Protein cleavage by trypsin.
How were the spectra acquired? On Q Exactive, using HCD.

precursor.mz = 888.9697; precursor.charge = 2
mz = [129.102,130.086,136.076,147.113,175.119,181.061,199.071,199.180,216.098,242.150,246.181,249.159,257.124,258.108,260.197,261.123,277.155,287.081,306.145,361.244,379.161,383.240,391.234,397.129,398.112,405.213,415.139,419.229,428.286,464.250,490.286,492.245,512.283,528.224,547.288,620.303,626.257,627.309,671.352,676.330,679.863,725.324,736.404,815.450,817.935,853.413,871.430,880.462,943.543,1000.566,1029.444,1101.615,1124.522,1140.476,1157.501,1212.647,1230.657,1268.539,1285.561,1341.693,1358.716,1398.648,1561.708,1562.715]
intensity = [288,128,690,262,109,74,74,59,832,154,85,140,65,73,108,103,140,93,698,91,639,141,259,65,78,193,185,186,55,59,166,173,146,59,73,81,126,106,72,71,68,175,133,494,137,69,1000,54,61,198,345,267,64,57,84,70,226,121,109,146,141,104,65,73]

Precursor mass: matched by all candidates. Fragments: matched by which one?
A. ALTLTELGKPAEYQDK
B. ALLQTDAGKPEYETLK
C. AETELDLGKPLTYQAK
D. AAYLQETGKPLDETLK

D
The number of matched b and y ions is 1 for A, 5 for B, 1 for C and 17 for D.

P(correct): 0.99
Annotated peaks: 129.102 is y1-H2O, 130.086 is y1-NH3, 136.076 is immonium Y, 147.113 is y1, 260.197 is y2, 306.145 is b3, 361.244 is y3, 391.234 is a4, 405.213 is internal YLQ, 419.229 is b4, 490.286 is y4, 547.288 is b5, 671.352 is y12-NH3++, 676.330 is b6, 679.863 is y12++, 736.404 is y13++, 815.450 is y7, 817.935 is y14++, 880.462 is precursor-NH3++, 943.543 is y8, 1000.566 is y9, 1101.615 is y10, 1212.647 is y11-H2O, 1230.657 is y11, 1341.693 is y12-NH3, 1358.716 is y12